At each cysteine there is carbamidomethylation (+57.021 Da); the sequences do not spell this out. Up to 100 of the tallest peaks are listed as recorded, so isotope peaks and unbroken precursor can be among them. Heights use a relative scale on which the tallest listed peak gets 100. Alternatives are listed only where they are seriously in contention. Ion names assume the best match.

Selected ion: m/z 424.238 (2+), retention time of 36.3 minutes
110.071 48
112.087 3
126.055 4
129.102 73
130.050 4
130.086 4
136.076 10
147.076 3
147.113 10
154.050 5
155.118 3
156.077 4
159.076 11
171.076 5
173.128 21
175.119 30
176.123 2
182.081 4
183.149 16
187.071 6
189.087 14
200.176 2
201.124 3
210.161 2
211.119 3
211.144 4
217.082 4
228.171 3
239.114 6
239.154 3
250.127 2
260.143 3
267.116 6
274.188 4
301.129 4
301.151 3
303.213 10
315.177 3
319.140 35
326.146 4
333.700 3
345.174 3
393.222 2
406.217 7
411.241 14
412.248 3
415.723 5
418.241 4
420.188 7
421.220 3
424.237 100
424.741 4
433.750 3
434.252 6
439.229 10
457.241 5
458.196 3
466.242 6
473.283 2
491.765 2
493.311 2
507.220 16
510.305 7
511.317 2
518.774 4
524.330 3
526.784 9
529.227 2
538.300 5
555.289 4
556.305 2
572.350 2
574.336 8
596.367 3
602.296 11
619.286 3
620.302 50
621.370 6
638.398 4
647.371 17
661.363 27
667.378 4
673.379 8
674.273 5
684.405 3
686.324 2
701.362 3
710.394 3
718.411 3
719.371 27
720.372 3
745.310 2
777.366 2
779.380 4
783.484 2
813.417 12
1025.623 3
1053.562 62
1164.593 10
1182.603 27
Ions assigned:
ion	m/z
y1 +Y	182.081
y2 +H	319.140
y3 +T	420.188
y4 +S	507.220
y5 +L	620.302
y6 +V	719.371
b2 +KV	228.171
b6 2+	333.700
y2-H2O	301.129
y5-H2O	602.296
y6-H2O	701.362
b2-H2O	210.161
b2-NH3	211.144
a2	200.176
precursor-NH3 2+	415.723
precursor 2+	424.237
internal STH	326.146
internal LSTH	439.229
imm H	110.071
imm Y	136.076
precursor 2+ 13C	424.741
y6 13C	720.372
Likeliest peptide: KVLSTHY
Estimated confidence: firm, 99%
Molecular formula: C39H62N10O11
Calculated monoisotopic mass: 846.4600 Da
Matched intensity: 37%
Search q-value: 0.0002
Measured neutral mass: 846.461 Da

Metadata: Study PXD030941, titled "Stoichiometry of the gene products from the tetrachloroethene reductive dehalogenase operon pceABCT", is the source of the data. The sample was digested using trypsin. Instrument of acquisition: Orbitrap Exploris 480.